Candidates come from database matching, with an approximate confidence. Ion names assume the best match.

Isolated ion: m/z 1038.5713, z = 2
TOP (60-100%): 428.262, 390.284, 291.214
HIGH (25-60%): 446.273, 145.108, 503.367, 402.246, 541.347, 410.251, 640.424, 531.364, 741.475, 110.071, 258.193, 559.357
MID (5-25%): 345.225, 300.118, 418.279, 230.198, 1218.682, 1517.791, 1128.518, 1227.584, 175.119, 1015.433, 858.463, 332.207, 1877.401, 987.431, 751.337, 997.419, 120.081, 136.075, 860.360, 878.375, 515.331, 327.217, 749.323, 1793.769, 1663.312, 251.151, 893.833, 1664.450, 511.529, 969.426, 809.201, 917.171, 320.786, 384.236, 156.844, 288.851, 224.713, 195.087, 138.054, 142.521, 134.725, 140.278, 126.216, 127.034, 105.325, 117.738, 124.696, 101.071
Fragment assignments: 291.214 y1 +K(itraq4), 390.284 y2 +V, 503.367 y3 +L, 640.424 y4 +H, 741.475 y5 +T, 1218.682 y9, 1517.791 y12 +PSD, 258.193 b1 +(itraq4)-L, 345.225 b2 +S, 446.273 b3 +T, 559.357 b4 +L, 858.463 b7 +PSD, 327.217 b2-H2O, 428.262 b3-H2O, 541.347 b4-H2O, 230.198 a1, 418.279 a3, 531.364 a4, 251.151 HL internal, 300.118 PSD internal, 110.071 imm. H, 120.081 imm. F, 145.108 tag ion
Putative peptide: (itraq4)-LSTLPSDFC(cam)GLTHLVK(itraq4)
Estimated probability: 99%
Lower-ranked matches: none
Calculated mass: 2075.1329 Da
Intensity explained: 63%
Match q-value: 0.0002
From protein: Leucine-rich repeat-containing protein 59 (Lrrc59, Q922Q8)
Taxon: Mus musculus
Order not shown by the fragments: P5-D7, F8-L11

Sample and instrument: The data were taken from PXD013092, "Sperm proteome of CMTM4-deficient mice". Organism of origin: Mus musculus. Conditions of this sample: material: sperm; itraq mix: Cmtm4 knockout and wild type. The proteins underwent trypsin digestion. The spectra were recorded on Q Exactive.